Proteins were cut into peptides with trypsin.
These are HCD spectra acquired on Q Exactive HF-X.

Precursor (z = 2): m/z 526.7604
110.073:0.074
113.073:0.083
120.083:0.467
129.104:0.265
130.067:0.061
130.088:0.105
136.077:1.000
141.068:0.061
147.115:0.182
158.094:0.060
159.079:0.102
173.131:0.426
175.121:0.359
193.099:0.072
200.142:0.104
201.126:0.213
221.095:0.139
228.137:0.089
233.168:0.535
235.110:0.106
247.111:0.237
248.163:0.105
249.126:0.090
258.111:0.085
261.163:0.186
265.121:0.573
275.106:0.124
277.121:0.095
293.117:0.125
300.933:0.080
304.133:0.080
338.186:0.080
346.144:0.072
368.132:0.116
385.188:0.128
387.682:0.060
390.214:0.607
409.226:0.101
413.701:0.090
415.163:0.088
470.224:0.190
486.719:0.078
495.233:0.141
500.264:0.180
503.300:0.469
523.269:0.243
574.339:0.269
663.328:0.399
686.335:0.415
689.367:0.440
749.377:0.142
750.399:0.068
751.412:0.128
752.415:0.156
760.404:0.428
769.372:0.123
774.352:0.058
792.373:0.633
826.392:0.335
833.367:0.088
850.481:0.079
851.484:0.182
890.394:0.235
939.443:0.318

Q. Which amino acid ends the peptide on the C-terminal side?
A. R (arginine).

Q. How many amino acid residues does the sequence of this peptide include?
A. Its length is 10 residues.

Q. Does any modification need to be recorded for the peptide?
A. No, none.

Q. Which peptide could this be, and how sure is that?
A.
- EYADAIGASR, firm

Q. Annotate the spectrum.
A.
* 136.077 = imm. Y
* 390.214 = y4
* 265.121 = a2
* 503.300 = y5
* 689.367 = y7
* 760.404 = y8
* 175.121 = y1
* 574.339 = y6
* 293.117 = b2
* 275.106 = b2-H2O
* 258.111 = internal ADA
* 346.144 = b3-H2O
* 158.094 = y1-NH3
Further peaks fit a co-eluting peptide: YGM[+15.9949]YNAYR [z=2] - b2 221.095, y2 338.186, b3 368.132, y3 409.226, y4 523.269, y5 686.335, y6 833.367, y7 890.394